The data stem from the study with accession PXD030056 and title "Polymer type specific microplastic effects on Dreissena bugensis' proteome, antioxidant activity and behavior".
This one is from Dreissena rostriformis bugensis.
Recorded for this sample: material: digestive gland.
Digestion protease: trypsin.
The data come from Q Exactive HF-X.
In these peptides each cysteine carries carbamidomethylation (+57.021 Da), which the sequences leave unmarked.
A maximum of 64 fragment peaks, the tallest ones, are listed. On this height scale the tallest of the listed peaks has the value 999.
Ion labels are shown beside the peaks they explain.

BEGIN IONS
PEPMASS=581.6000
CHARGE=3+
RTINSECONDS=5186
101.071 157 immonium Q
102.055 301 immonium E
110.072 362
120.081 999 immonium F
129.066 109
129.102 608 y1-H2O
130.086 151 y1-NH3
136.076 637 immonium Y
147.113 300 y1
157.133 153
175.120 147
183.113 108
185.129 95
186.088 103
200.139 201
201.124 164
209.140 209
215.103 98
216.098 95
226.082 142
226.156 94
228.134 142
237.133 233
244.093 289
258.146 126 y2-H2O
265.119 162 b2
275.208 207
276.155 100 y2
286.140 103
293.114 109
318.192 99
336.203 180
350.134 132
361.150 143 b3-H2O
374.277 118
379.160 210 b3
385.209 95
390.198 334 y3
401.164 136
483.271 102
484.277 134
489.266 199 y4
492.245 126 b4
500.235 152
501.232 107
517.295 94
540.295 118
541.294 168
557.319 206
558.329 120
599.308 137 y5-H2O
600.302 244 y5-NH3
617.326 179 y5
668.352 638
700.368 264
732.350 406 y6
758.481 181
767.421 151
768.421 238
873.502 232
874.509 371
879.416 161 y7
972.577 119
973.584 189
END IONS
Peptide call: YTNLENEFDQVNEK
Estimated confidence: firm
Mods: none
Elemental formula: C75H111N19O29
Precursor mass error: -0.8 ppm
Bond coverage: 10 of 13
Protein match: Tropomyosin (DPMN_114642, A0A9D4QRY0)
Protein positions: 50-63
Neutral mass: 1741.778 Da